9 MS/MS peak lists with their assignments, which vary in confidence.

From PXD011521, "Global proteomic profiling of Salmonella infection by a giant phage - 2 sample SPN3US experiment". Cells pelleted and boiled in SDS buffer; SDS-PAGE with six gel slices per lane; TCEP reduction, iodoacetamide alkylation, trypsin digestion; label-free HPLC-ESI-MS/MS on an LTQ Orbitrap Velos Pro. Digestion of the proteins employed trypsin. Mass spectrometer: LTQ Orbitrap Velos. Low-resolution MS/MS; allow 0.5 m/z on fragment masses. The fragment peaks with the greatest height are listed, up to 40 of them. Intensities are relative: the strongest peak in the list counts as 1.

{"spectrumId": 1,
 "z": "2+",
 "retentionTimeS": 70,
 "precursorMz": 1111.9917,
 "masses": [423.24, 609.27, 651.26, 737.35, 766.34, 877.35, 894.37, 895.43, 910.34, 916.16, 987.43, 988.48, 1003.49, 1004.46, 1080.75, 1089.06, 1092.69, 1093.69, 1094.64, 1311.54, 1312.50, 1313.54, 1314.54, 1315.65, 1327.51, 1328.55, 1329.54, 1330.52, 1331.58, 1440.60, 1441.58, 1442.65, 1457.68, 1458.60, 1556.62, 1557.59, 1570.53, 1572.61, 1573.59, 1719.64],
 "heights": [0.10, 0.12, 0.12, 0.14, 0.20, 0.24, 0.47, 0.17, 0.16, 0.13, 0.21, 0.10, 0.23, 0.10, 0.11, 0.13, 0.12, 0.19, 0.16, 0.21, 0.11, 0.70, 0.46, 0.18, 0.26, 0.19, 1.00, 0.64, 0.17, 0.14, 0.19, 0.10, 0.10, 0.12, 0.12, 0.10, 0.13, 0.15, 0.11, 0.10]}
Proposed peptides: unidentified

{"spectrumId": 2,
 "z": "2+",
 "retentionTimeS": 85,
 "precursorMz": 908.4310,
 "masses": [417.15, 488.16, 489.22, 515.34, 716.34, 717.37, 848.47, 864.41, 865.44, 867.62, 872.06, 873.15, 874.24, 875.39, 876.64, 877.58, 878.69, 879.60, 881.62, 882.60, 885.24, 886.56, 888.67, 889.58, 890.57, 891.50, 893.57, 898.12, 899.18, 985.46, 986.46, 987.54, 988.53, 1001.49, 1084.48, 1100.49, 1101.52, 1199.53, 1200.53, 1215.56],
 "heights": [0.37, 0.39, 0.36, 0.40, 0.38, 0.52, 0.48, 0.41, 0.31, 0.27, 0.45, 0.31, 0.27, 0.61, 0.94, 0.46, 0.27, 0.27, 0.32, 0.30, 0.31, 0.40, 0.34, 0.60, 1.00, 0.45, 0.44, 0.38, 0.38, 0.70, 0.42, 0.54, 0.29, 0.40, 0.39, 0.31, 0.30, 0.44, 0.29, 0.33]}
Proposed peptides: not identified

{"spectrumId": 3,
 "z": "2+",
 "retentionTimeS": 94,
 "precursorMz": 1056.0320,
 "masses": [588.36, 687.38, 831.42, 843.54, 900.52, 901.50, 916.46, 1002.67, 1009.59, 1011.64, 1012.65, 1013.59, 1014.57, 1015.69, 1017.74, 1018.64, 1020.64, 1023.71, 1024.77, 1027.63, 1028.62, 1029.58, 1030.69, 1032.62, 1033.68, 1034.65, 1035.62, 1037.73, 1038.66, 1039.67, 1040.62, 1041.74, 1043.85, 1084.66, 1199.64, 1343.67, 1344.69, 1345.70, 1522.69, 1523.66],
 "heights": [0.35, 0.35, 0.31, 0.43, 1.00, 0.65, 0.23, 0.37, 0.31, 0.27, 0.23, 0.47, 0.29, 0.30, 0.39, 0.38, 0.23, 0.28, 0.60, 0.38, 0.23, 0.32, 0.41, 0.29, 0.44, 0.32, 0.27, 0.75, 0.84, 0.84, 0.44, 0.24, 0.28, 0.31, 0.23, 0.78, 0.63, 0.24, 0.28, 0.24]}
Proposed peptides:
- GPM[+31.9898]SSLYGSDALGGVVNIITK [35%]
- something unlisted [65%]
Assignments:
| m/z | ion |
|---|---|
| 588.36 | y5 |
| 687.38 | y6 |
| 843.54 | y8 |
| 900.52 | y9 |
| 901.50 | y9 isotope |
| 1013.59 | y10 |
| 1014.57 | y10 isotope |
| 1027.63 | y20(2+) |
| 1084.66 | y11 |
| 1199.64 | y12 |
| 1343.67 | y14 |
| 1344.69 | y14 isotope |

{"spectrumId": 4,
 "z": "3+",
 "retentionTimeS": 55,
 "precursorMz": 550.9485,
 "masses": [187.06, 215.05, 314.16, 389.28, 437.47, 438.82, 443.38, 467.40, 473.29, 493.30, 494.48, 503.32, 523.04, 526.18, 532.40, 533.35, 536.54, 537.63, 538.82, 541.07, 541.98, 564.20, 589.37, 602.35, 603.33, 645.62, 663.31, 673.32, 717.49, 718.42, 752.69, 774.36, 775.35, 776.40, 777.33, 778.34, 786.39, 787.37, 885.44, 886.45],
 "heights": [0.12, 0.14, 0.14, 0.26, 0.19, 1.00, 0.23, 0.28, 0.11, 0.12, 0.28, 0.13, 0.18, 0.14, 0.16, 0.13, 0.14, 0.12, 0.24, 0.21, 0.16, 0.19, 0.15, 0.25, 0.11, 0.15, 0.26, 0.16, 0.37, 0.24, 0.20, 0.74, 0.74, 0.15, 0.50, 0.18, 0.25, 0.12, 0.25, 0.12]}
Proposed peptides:
- HPSEIVNVGDEINVK picked at isotope +1 [40%]
- HPSEIVNVGDEIN[+0.9840]VK [40%]
- something unlisted [20%]
The extra dalton could be deamidation or an isotope peak.
Assignments (best match):
| m/z | ion |
|---|---|
| 389.28 | b7(2+) |
| 437.47 | y8(2+) |
| 438.82 | b8(2+) |
| 467.40 | b9(2+) |
| 473.29 | y4 |
| 494.48 | y9(2+) |
| 564.20 | b5 |
| 589.37 | b11(2+) |
| 602.35 | y5 |
| 603.33 | y5 isotope |
| 663.31 | b6 |
| 717.49 | y6 |
| 752.69 | b14(2+) |
| 774.36 | y7 |
| 777.33 | b7 |
| 778.34 | b7 isotope |

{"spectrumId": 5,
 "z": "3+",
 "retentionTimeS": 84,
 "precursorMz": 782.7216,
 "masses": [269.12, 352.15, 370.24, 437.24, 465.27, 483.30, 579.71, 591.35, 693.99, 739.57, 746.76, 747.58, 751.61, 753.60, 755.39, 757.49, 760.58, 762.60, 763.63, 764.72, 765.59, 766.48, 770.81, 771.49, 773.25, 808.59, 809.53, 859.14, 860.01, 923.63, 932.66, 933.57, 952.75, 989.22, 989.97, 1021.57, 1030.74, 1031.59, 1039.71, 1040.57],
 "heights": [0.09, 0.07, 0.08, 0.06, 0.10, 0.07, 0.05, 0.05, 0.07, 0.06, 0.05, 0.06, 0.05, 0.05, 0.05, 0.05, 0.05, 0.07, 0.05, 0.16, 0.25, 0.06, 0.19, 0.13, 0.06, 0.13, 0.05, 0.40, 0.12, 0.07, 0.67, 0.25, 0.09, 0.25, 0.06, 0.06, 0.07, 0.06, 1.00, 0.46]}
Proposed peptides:
- [+26.0157]-IETLFTNDLDHGPYISETVR [80%]
- something unlisted [20%]
Assignments:
| m/z | ion |
|---|---|
| 269.12 | b2 |
| 352.15 | b3-H2O |
| 370.24 | b3 |
| 465.27 | b4-H2O |
| 483.30 | b4 |
| 579.71 | y10(2+) |
| 591.35 | y5 |
| 693.99 | y12(2+) |
| 751.61 | y13(2+) |
| 808.59 | y14(2+) |
| 859.14 | y15(2+) |
| 932.66 | y16(2+) |
| 989.22 | y17(2+) |
| 1021.57 | y9 |
| 1039.71 | y18(2+) |

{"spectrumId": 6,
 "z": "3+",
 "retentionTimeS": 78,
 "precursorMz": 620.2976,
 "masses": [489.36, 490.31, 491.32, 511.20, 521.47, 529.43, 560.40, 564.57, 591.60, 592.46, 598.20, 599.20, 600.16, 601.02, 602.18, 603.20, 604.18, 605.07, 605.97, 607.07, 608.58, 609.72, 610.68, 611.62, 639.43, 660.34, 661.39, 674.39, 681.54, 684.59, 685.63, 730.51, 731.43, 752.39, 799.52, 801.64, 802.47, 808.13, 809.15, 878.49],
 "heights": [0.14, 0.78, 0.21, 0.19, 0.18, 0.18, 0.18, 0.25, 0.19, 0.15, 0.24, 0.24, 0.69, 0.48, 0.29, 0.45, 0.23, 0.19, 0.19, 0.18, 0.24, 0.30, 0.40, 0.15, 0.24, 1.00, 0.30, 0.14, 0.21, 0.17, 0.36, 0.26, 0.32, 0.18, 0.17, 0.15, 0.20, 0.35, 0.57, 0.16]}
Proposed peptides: unidentified

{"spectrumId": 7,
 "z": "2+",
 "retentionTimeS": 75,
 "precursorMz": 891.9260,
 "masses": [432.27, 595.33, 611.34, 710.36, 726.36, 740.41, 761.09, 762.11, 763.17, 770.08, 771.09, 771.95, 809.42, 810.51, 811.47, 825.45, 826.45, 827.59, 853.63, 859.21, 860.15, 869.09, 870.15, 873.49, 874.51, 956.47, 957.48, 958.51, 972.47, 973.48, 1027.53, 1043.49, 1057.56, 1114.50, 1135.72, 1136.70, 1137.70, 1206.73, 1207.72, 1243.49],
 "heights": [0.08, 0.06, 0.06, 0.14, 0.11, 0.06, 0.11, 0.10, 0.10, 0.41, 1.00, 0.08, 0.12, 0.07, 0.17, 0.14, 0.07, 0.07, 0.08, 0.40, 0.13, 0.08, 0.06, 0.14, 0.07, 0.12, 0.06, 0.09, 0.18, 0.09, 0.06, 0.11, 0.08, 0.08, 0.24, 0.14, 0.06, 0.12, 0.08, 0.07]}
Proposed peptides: no reliable match

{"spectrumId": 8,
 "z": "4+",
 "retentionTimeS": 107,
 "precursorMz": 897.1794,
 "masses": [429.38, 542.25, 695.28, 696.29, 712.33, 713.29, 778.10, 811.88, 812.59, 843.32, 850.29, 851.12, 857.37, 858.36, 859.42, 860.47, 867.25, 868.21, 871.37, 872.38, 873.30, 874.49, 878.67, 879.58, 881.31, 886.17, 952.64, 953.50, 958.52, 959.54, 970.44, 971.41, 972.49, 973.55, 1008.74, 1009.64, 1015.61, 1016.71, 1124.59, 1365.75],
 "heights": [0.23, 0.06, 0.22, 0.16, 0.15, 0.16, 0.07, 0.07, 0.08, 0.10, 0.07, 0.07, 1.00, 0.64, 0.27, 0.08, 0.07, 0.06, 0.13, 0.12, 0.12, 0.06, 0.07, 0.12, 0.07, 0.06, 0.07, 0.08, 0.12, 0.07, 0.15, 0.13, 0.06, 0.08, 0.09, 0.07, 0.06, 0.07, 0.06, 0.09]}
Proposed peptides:
- EANNLGIPVFAIVDTNSDP[+15.9949]DGVDFVIPGNDDAIR [30%]
- something unlisted [70%]
Assignments:
| m/z | ion |
|---|---|
| 429.38 | y8(2+) or b4 |
| 542.25 | b5 |
| 695.28 | b7-NH3 |
| 712.33 | b7 |
| 857.37 | y8 |
| 858.36 | y8 isotope |
| 878.67 | b17(2+) |
| 953.50 | y9-NH3 |
| 970.44 | y9 |
| 1016.71 | y19(2+) |
| 1124.59 | y21(2+) |

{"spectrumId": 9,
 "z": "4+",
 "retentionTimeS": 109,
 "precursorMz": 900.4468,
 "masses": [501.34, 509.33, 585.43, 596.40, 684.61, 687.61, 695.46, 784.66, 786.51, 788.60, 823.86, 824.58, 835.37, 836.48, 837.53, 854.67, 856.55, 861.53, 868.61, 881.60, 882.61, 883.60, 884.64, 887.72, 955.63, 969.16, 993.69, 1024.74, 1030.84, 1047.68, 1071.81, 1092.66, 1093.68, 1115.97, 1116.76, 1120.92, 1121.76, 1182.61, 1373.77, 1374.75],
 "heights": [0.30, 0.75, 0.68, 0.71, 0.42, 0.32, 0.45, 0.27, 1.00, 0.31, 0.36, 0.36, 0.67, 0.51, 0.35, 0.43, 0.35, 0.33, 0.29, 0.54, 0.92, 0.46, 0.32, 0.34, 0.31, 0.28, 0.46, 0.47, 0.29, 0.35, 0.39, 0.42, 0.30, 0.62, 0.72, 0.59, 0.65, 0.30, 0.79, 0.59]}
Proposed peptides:
- FNLPIPTATGGATQSGYLTLNLPEMWEVSGYNR picked at isotope +1 [85%]
- something unlisted [15%]
Assignments:
| m/z | ion |
|---|---|
| 509.33 | y4 |
| 585.43 | b5 |
| 596.40 | y5 |
| 695.46 | y6 |
| 824.58 | y7 |
| 854.67 | b8 or y14(2+) |
| 955.63 | b9 |
| 1071.81 | y18(2+) |